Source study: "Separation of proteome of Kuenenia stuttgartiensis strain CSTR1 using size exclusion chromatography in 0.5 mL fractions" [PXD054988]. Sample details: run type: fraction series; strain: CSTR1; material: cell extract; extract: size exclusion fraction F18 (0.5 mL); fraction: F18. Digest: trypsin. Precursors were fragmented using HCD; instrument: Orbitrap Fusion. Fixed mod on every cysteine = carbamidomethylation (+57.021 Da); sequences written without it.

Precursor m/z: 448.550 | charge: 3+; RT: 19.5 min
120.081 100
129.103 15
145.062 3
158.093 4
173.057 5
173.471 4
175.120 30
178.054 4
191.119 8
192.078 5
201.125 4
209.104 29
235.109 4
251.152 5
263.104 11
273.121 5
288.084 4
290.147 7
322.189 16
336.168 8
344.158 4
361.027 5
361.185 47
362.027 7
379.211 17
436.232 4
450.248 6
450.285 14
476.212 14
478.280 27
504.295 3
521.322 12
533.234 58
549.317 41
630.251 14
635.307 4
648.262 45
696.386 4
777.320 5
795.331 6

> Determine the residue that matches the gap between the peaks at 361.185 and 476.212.
gap=115.027; residue=aspartate (D); residue mass=115.027

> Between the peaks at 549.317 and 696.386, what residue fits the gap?
For a gap of 147.069, the match is phenylalanine (F), with residue mass 147.068.

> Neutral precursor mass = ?
It is 1342.628 Da, since (m/z − 1.00728) × 3 gives that value.

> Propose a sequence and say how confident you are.
AHLGVAFDGDADR - very strong

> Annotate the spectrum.
120.081 -> imm. F; 145.062 -> int DG-CO; 158.093 -> y1-NH3; 173.057 -> int DG; 175.120 -> y1; 209.104 -> b2; 235.109 -> int FD-CO; 251.152 -> int HL; 263.104 -> int FD; 273.121 -> y2-NH3; 288.084 -> int DGD; 290.147 -> y2; 322.189 -> b3; 344.158 -> y3-NH3; 361.185 -> y3; 379.211 -> b4; 450.285 -> a5; 476.212 -> y4; 478.280 -> b5; 521.322 -> a6; 533.234 -> y5; 549.317 -> b6; 630.251 -> y6-H2O; 648.262 -> y6; 696.386 -> b7; 777.320 -> y7-H2O; 795.331 -> y7

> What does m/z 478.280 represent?
The ion b5 accounts for m/z 478.280: the first 5 residues (AHLGV), charge 1+.